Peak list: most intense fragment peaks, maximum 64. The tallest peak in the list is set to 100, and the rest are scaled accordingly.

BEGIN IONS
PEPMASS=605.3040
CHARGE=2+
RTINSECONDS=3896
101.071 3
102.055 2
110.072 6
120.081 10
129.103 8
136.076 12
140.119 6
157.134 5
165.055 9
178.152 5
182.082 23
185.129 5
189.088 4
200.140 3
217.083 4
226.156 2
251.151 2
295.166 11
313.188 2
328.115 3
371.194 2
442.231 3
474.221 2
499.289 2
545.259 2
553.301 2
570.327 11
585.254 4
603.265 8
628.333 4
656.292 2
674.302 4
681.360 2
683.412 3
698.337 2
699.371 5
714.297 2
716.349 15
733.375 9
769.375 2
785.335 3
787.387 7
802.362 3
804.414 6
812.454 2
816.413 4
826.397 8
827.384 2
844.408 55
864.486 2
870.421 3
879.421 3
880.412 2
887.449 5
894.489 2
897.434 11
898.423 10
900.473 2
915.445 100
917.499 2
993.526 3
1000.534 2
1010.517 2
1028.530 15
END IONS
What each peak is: b8 (915.445); b7 (844.408); y1 (182.082); b9 (1028.530); b6 (716.349); immonium Y (136.076); b8-H2O (897.434); y2 (295.166); b8-NH3 (898.423); b7-H2O (826.397); b5 (603.265); a8 (887.449); int(AL-CO) (157.134); int(AL) (185.129); a7 (816.413); a2 (189.088); b5-H2O (585.254); b2 (217.083); int(ELQA) (442.231); y8 (993.526); b3-H2O (328.115); immonium Q (101.071); b4 (474.221); b7-NH3 (827.384); b9-H2O (1010.517); int(KELQ) (499.289); a9 (1000.534); b6-H2O (698.337); int(LQA) (313.188); y7 (864.486); immonium E (102.055); int(ELQ) (371.194)
Best hit: DTEKELQALY
Estimated probability: 99%
Modifications: none; Theoretical neutral mass: 1208.5925 Da; Error: +0.8 ppm; Intensity explained: 71%; Bonds covered: 8 of 9; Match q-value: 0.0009; From protein: Eukaryotic translation initiation factor 4 gamma 3 (EIF4G3, O43432); Location: 1503-1512; Organism: Homo sapiens; Measured neutral mass: 1208.593 Da

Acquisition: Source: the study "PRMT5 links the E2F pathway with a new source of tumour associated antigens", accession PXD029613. The analysed material came from Homo sapiens. Experimental condition: strain: HCT116; material: colon cancer cells. Peptides analyzed as is, no protease digest. Instrument used: Orbitrap Fusion Lumos.